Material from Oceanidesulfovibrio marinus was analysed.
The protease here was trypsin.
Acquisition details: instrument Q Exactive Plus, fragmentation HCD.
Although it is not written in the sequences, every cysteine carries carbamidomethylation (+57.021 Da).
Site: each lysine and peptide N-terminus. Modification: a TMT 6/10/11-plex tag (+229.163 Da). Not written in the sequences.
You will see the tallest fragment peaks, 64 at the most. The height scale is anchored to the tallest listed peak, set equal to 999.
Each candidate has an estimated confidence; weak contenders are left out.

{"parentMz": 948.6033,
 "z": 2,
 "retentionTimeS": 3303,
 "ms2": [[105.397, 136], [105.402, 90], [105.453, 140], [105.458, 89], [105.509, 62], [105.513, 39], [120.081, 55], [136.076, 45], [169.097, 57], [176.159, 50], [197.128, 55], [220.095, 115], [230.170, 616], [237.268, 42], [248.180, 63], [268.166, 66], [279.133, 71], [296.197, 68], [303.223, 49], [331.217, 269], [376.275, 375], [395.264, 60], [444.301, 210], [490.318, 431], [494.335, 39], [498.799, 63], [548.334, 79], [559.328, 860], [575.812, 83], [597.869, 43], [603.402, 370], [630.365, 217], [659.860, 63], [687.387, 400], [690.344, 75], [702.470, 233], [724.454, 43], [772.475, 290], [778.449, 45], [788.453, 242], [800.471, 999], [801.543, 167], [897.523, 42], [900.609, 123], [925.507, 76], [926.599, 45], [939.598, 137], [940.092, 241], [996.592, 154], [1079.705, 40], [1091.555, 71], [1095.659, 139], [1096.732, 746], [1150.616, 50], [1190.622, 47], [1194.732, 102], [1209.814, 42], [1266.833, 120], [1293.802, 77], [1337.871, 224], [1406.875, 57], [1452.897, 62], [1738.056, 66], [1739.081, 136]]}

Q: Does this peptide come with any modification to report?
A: Negative.

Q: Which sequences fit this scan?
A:
  TLDAGLPVVVVINK | 99%

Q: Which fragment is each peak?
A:
b6	800.47
b3	559.33
y8	1096.73
tag ion	230.17
y2	490.32
b5	687.39
y1	376.28
y3	603.40
a6	772.48
b1	331.22
prec-NH3^2	940.09
y4	702.47
y11	1337.87
b4	630.37
b2	444.30
y5	801.54
b8	996.59
b9	1095.66
prec-H2O^2	939.60
y6	900.61
y10	1266.83
b10	1194.73
b11	1293.80
int(PVV)	296.20
int(GLP)	268.17
y12	1452.90
int(PVVV)	395.26
b12	1406.88
int(PV)	197.13
a1	303.22
y9	1209.81
b7	897.52
y8-NH3	1079.71
int(PVVVV)	494.34